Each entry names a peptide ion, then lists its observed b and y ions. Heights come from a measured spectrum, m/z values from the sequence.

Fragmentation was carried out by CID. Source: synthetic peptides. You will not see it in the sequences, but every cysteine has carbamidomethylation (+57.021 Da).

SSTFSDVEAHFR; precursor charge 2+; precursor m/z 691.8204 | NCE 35
960.453 | 999 (y8); 659.326 | 801 (y5); 604.765 | 739 (b11²⁺); 604.788 | 739 (y10²⁺); 873.421 | 564 (y7); 758.394 | 541 (y6); 530.283 | 539 (y4); 554.265 | 494 (y9²⁺); 459.246 | 366 (y3); 1107.522 | 280 (y9);
1061.453 | 207 (b10); 322.187 | 205 (y2); 1208.522 | 150 (b11); 1208.569 | 150 (y10); 480.730 | 136 (y8²⁺); 531.230 | 112 (b10²⁺); 648.304 | 94 (y11²⁺); 625.246 | 87 (b6); 724.315 | 56 (b7); 853.357 | 48 (b8);
924.395 | 48 (b9); 437.214 | 29 (y7²⁺); 423.187 | 26 (b4); 510.219 | 20 (b5); 276.119 | 19 (b3); 379.701 | 19 (y6²⁺); 1295.601 | 1 (y11)

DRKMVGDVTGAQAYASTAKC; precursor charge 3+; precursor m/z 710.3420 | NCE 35
975.989 | 999 (b19²⁺); 665.333 | 669 (b13²⁺); 566.260 | 537 (y5); 800.361 | 529 (y7); 782.383 | 522 (b15²⁺); 911.941 | 456 (b18²⁺); 871.398 | 431 (y8); 637.297 | 365 (y6); 746.864 | 321 (b14²⁺); 630.339 | 262 (b5);
629.814 | 208 (b12²⁺); 479.228 | 168 (y4); 802.388 | 160 (b7); 825.899 | 156 (b16²⁺); 999.456 | 145 (y9); 876.423 | 129 (b17²⁺); 901.456 | 128 (b8); 1127.515 | 113 (y11); 401.697 | 107 (b7²⁺); 501.755 | 88 (b9²⁺);
1130.562 | 78 (b11); 614.785 | 76 (y12²⁺); 307.143 | 70 (y2); 378.181 | 67 (y3); 687.361 | 66 (b6); 451.232 | 58 (b8²⁺); 530.266 | 57 (b10²⁺); 1002.504 | 45 (b9); 1228.563 | 42 (y12); 664.319 | 41 (y13²⁺);
1070.494 | 40 (y10); 1059.525 | 38 (b10); 500.232 | 38 (y9²⁺); 531.271 | 37 (b4); 272.135 | 31 (b2); 564.261 | 28 (y11²⁺); 1327.631 | 24 (y13); 535.750 | 23 (y10²⁺); 929.445 | 23 (y18²⁺); 1329.658 | 23 (b13);
400.230 | 18 (b3); 750.343 | 15 (y15²⁺); 1258.621 | 11 (b12); 865.398 | 11 (y17²⁺); 344.184 | 8 (b6²⁺); 266.139 | 7 (b4²⁺); 436.203 | 5 (y8²⁺); 1563.758 | 3 (b15); 1492.721 | 2 (b14)

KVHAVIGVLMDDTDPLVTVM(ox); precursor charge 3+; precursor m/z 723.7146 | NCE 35
1002.545 | 999 (b19²⁺); 902.487 | 538 (b17²⁺); 953.011 | 250 (b18²⁺); 747.885 | 120 (b14²⁺); 524.820 | 87 (b10²⁺); 852.953 | 69 (b16²⁺); 459.300 | 67 (b9²⁺); 366.169 | 65 (y3); 690.371 | 63 (b13²⁺); 402.758 | 62 (b8²⁺);
639.847 | 55 (b12²⁺); 582.334 | 50 (b11²⁺); 675.375 | 40 (y6); 265.122 | 28 (y2); 804.509 | 24 (b8); 1121.503 | 20 (y10); 648.419 | 17 (b6); 705.441 | 17 (b7); 790.401 | 16 (y7); 535.335 | 15 (b5);
917.593 | 14 (b9); 1365.628 | 13 (y12); 1252.544 | 13 (y11); 891.449 | 12 (y8); 465.238 | 12 (y4); 1006.476 | 11 (y9); 1048.634 | 8 (b10); 578.322 | 7 (y5); 796.411 | 5 (b15²⁺); 1021.021 | 5 (y19²⁺);
365.230 | 4 (b3); 1494.762 | 3 (b14); 353.224 | 3 (b7²⁺); 324.713 | 3 (b6²⁺); 436.267 | 3 (b4); 1163.661 | 2 (b11); 971.487 | 1 (y18²⁺); 1278.688 | 1 (b12); 268.171 | 1 (b5²⁺); 1521.718 | 1 (y14)

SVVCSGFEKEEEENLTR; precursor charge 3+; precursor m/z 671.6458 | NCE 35
913.915 | 999 (y15²⁺); 864.381 | 573 (y14²⁺); 784.365 | 282 (y13²⁺); 740.849 | 140 (y12²⁺); 761.379 | 71 (y6); 626.779 | 70 (b11²⁺); 869.385 | 60 (b15²⁺); 632.336 | 58 (y5); 503.294 | 50 (y4); 286.176 | 32 (b3);
919.909 | 32 (b16²⁺); 574.283 | 31 (y9²⁺); 812.843 | 31 (b14²⁺); 712.339 | 30 (y11²⁺); 562.258 | 30 (b10²⁺); 276.167 | 29 (y2); 755.822 | 28 (b13²⁺); 890.421 | 27 (y7); 866.371 | 25 (b8); 691.301 | 23 (b12²⁺);
446.207 | 22 (b4); 638.804 | 20 (y10²⁺); 533.239 | 20 (b5); 389.251 | 19 (y3); 1123.509 | 13 (b10); 1019.464 | 12 (y8); 737.329 | 9 (b7); 994.466 | 8 (b9); 590.260 | 7 (b6); 1252.551 | 7 (b11);
381.193 | 5 (y6²⁺); 963.449 | 3 (y16²⁺); 510.236 | 3 (y8²⁺); 1147.559 | 2 (y9); 316.672 | 2 (y5²⁺); 1381.594 | 2 (b12); 252.150 | 1 (y4²⁺); 1480.691 | 1 (y12); 195.129 | 1 (y3²⁺); 1510.637 | 1 (b13);
187.108 | 1 (b2); 1276.602 | 1 (y10)

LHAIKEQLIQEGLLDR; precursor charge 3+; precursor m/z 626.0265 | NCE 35
813.465 | 999 (y14²⁺); 830.437 | 267 (y7); 523.821 | 235 (b9²⁺); 573.336 | 162 (y5); 702.378 | 155 (y6); 251.150 | 154 (b2); 777.946 | 110 (y13²⁺); 652.372 | 87 (b11²⁺); 403.230 | 67 (y3); 943.521 | 65 (y8);
467.279 | 64 (b8²⁺); 680.883 | 64 (b12²⁺); 851.480 | 60 (b15²⁺); 322.187 | 58 (b3); 737.425 | 52 (b13²⁺); 721.404 | 51 (y12²⁺); 435.271 | 49 (b4); 1046.636 | 42 (b9); 933.552 | 38 (b8); 516.314 | 28 (y4);
793.967 | 28 (b14²⁺); 472.264 | 27 (y8²⁺); 592.835 | 26 (y10²⁺); 415.722 | 24 (y7²⁺); 1056.605 | 17 (y9); 290.146 | 17 (y2); 410.737 | 15 (b7²⁺); 820.468 | 13 (b7); 563.366 | 11 (b5); 692.409 | 9 (b6);
1313.706 | 5 (y11); 346.708 | 5 (b6²⁺); 1184.663 | 4 (y10); 1174.694 | 4 (b10); 287.171 | 1 (y5²⁺); 282.187 | 1 (b5²⁺)

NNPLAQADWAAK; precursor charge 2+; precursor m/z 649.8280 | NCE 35
535.785 | 999 (y10²⁺); 1070.563 | 667 (y10); 789.389 | 344 (y7); 860.426 | 309 (y8); 661.330 | 156 (y6); 590.293 | 115 (y5); 510.267 | 96 (b5); 475.266 | 92 (y4); 229.093 | 85 (b2); 1152.543 | 72 (b11);
638.326 | 71 (b6); 592.807 | 67 (y11²⁺); 824.390 | 59 (b8); 439.230 | 56 (b4); 973.510 | 55 (y9); 709.363 | 52 (b7); 326.146 | 41 (b3); 1081.506 | 39 (b10); 1010.469 | 35 (b9); 289.187 | 32 (y3);
218.150 | 17 (y2); 430.717 | 11 (y8²⁺); 395.198 | 8 (y7²⁺); 487.259 | 7 (y9²⁺); 331.169 | 2 (y6²⁺); 1184.606 | 2 (y11)

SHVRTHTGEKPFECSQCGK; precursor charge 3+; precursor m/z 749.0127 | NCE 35
1112.450 | 999 (y9); 739.286 | 857 (y6); 718.374 | 437 (b6); 567.294 | 397 (b10²⁺); 713.808 | 380 (y12²⁺); 556.729 | 234 (y9²⁺); 1005.486 | 190 (b9); 620.776 | 175 (y10²⁺); 868.329 | 165 (y7); 685.297 | 161 (y11²⁺);
1133.581 | 150 (b10); 689.355 | 147 (b12²⁺); 503.247 | 144 (b9²⁺); 1049.963 | 126 (b18²⁺); 877.407 | 101 (b15²⁺); 1015.397 | 97 (y8); 364.165 | 91 (y3); 615.821 | 78 (b11²⁺); 876.443 | 66 (b8); 579.255 | 52 (y5);
833.891 | 49 (b14²⁺); 764.332 | 36 (y13²⁺); 961.436 | 35 (y16²⁺); 324.167 | 35 (b3); 1010.970 | 32 (y17²⁺); 1240.545 | 30 (y10); 1021.452 | 29 (b17²⁺); 819.422 | 26 (b7); 480.268 | 19 (b4); 581.315 | 19 (b5);
225.098 | 18 (b2); 370.147 | 11 (y6²⁺); 1079.500 | 10 (y18²⁺); 508.202 | 9 (y8²⁺); 832.861 | 8 (y14²⁺); 240.638 | 6 (b4²⁺); 492.223 | 6 (y4)

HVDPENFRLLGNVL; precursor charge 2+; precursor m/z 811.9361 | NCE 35
1271.711 | 999 (y11); 1386.738 | 565 (y12); 746.389 | 454 (b13²⁺); 352.162 | 285 (b3); 696.855 | 271 (b12²⁺); 611.322 | 120 (b10²⁺); 237.135 | 64 (b2); 1045.615 | 56 (y9); 784.504 | 56 (y7); 1485.806 | 47 (y13);
1221.637 | 43 (b10); 931.572 | 38 (y8); 628.403 | 30 (y6); 1108.553 | 30 (b9); 692.300 | 27 (b6); 636.359 | 26 (y11²⁺); 578.257 | 25 (b5); 839.368 | 24 (b7); 995.469 | 24 (b8); 466.290 | 22 (y8²⁺);
554.780 | 20 (b9²⁺); 639.833 | 19 (b11²⁺); 743.407 | 14 (y13²⁺); 1278.659 | 10 (b11); 1174.658 | 10 (y10); 1392.702 | 10 (b12); 498.238 | 10 (b8²⁺); 515.319 | 9 (y5); 402.235 | 6 (y4); 420.188 | 5 (b7²⁺);
523.311 | 3 (y9²⁺); 449.214 | 2 (b4); 587.833 | 1 (y10²⁺); 345.213 | 1 (y3); 231.170 | 1 (y2); 1491.770 | 1 (b13)

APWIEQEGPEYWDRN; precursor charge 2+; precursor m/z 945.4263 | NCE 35
1036.448 | 999 (y8); 979.427 | 399 (y7); 1422.592 | 384 (y11); 854.404 | 360 (b7); 1165.491 | 354 (y9); 879.400 | 297 (b14²⁺); 1293.549 | 295 (y10); 909.908 | 276 (y14²⁺); 753.331 | 257 (y5); 590.268 | 219 (y4);
1535.676 | 175 (y12); 911.426 | 175 (b8); 861.381 | 153 (y13²⁺); 1300.584 | 138 (b11); 1137.521 | 132 (b10); 725.362 | 120 (b6); 597.303 | 116 (b5); 355.176 | 102 (b3); 468.261 | 88 (b4); 404.189 | 80 (y3);
1486.664 | 76 (b12); 1601.691 | 71 (b13); 1721.755 | 55 (y13); 289.162 | 38 (y2); 882.374 | 25 (y6); 768.342 | 19 (y12²⁺); 711.800 | 17 (y11²⁺); 1008.479 | 8 (b9); 583.249 | 7 (y9²⁺); 647.278 | 7 (y10²⁺);
490.217 | 2 (y7²⁺); 518.728 | 1 (y8²⁺)

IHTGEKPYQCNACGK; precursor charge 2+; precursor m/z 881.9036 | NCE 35
1097.450 | 999 (y9); 756.832 | 521 (y13²⁺); 666.357 | 360 (b6); 1411.609 | 268 (y12); 538.262 | 252 (b5); 709.276 | 188 (y6); 1225.545 | 179 (y10); 808.851 | 165 (b14²⁺); 1512.657 | 134 (y13); 1399.642 | 132 (b12);
352.198 | 101 (b3); 780.340 | 95 (b13²⁺); 837.334 | 79 (y7); 435.202 | 76 (y4); 1328.605 | 70 (b11); 1559.673 | 51 (b13); 1054.532 | 49 (b9); 549.229 | 46 (y9²⁺); 549.245 | 46 (y5); 364.165 | 45 (y3);
1214.562 | 37 (b10); 1000.398 | 33 (y8); 251.150 | 25 (b2); 1616.694 | 21 (b14); 926.473 | 17 (b8); 700.325 | 11 (b12²⁺); 409.219 | 10 (b4)

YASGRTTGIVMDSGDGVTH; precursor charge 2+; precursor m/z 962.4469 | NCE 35
1252.599 | 999 (b12); 672.295 | 686 (y7); 1511.679 | 548 (b15); 1006.532 | 383 (b10); 907.463 | 379 (b9); 1667.769 | 369 (b17); 413.214 | 306 (y4); 918.362 | 261 (y9); 1137.572 | 260 (b11); 1017.431 | 249 (y10);
845.397 | 234 (y17²⁺); 1768.817 | 215 (b18); 787.322 | 174 (y8); 884.912 | 124 (b18²⁺); 1339.631 | 105 (b13); 801.881 | 86 (y16²⁺); 1187.536 | 76 (y12); 585.263 | 57 (y6); 1396.653 | 56 (b14); 737.358 | 53 (b7);
535.262 | 50 (b5); 794.379 | 47 (b8); 636.310 | 44 (b6); 528.241 | 39 (y5); 1568.701 | 36 (b16); 1288.584 | 35 (y13); 1389.631 | 33 (y14); 1130.515 | 25 (y11); 784.854 | 24 (b16²⁺); 834.388 | 14 (b17²⁺);
356.193 | 11 (y3); 1689.786 | 10 (y17); 773.370 | 10 (y15²⁺); 756.343 | 9 (b15²⁺); 569.290 | 7 (b11²⁺); 459.685 | 5 (y9²⁺); 509.219 | 5 (y10²⁺); 379.161 | 5 (b4); 454.235 | 4 (b9²⁺)

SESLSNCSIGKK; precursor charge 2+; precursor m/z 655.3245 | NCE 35
547.287 | 999 (y10²⁺); 893.451 | 577 (y8); 806.419 | 229 (y7); 1093.567 | 204 (y10); 503.771 | 144 (y9²⁺); 504.230 | 144 (b5); 1006.535 | 116 (y9); 692.376 | 102 (y6); 532.345 | 95 (y5); 332.229 | 91 (y3);
304.114 | 88 (b3); 447.229 | 81 (y8²⁺); 217.082 | 75 (b2); 1163.536 | 59 (b11); 611.808 | 49 (y11²⁺); 445.313 | 42 (y4); 978.420 | 34 (b9); 778.304 | 27 (b7); 417.198 | 19 (b4); 618.273 | 17 (b6);
275.208 | 11 (y2); 1035.441 | 9 (b10); 865.336 | 8 (b8); 403.713 | 6 (y7²⁺); 1222.610 | 1 (y11)